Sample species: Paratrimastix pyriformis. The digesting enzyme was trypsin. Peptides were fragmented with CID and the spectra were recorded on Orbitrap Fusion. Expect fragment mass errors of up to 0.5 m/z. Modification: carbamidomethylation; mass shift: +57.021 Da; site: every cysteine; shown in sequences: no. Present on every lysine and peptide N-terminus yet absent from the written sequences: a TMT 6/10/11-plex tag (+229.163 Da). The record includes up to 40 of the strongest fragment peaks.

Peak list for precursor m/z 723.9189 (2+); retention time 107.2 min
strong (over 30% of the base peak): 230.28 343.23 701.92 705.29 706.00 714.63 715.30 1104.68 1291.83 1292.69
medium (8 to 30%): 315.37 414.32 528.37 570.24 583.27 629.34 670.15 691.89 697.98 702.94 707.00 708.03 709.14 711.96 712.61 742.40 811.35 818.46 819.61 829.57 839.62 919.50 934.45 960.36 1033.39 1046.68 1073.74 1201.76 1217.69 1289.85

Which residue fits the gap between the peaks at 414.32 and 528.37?
The spacing of 114.05 matches asparagine (N), whose residue mass is 114.04.

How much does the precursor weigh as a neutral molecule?
In daltons, 1445.823, from (m/z − 1.00728) × 2.

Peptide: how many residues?
11 residues long.

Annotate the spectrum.
705.29 = y6 | 818.46 = y7 | 919.50 = y8 | 1033.39 = y9 | 1104.68 = y10 | 343.23 = b1 | 414.32 = b2 | 528.37 = b3 | 629.34 = b4 | 742.40 = b5 | 829.57 = b6 | 960.36 = b7 | 1073.74 = b8 | 1201.76 = b9 | 811.35 = b6-H2O | 315.37 = a1 | 715.30 = precursor-H2O^2+

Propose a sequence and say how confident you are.
* IANTISMLQAR (99%)

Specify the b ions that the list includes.
b1, b2, b3, b4, b5, b6, b7, b8 and b9.

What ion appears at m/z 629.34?
The signal at m/z 629.34 corresponds to b4, namely the first 4 residues (IANT), charge 1+.